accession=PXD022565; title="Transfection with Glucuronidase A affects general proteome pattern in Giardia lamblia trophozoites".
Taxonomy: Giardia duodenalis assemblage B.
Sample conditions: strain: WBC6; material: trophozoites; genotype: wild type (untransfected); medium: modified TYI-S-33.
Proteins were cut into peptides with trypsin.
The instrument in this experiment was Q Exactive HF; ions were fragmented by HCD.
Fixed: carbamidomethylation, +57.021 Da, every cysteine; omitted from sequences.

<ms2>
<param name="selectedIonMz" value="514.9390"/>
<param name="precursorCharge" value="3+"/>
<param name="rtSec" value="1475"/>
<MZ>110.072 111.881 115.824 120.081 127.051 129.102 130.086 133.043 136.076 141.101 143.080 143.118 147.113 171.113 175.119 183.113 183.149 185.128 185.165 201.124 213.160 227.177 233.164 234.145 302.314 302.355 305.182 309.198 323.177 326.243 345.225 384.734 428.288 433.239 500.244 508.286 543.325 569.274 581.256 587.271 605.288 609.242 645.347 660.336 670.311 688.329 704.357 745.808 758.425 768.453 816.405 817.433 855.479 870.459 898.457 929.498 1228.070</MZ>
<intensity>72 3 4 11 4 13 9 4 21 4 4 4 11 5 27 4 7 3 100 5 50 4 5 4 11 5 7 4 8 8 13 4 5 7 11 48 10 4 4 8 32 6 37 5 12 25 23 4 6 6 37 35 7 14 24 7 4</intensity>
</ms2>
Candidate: LRDDSTPLHYAVR
Match confidence: 0.99
PTMs: none
Chemical formula: C67H107N21O21
Intensity explained: 39%
Bonds covered: 8 of 12
Stretches of unproven order: L1-D4, A11-V12
Explained peaks:
  110.072 imm(H)
  136.076 imm(Y)
  175.119 y1
  323.177 y5²⁺
  345.225 y3
  500.244 b4
  508.286 y4
  569.274 b5-H2O
  587.271 b5
  645.347 y5
  670.311 b6-H2O
  688.329 b6
  758.425 y6
  855.479 y7
  898.457 b8
Probable co-eluting peptide: VILVGDGATGK/2 at m/z 515.30, with y1 147.113, b2 213.160, y3 305.182, b3 326.243, y5 433.239, y7 605.288, y8 704.357